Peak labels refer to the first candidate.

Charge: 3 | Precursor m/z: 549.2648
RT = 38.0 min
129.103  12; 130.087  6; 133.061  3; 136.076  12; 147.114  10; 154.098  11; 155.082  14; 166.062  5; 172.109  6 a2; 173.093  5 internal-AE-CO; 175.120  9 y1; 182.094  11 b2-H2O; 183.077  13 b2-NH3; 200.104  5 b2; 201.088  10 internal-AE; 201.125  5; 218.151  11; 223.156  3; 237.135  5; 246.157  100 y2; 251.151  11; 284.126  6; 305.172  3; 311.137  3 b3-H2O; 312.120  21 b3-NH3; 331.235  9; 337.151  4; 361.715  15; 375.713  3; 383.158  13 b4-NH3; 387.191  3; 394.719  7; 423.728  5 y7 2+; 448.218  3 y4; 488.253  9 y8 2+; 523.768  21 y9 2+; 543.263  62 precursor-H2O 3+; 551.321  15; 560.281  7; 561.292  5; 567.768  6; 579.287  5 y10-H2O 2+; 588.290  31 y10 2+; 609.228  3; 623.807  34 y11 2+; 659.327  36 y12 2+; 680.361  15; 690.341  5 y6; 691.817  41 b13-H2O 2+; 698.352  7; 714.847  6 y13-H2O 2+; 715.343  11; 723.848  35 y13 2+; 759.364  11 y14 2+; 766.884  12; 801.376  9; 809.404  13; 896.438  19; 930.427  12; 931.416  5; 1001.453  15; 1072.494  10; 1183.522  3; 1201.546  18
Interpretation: QAEAAEAERLESDAR
Confidence: 99%
Molecular formula: C65H108N22O28
Measured neutral mass: 1644.773 Da
Stretches of unproven order: L10-E11, S12-D13

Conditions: The proteins underwent trypsin digestion. Spectra from Q Exactive, fragmentation method HCD.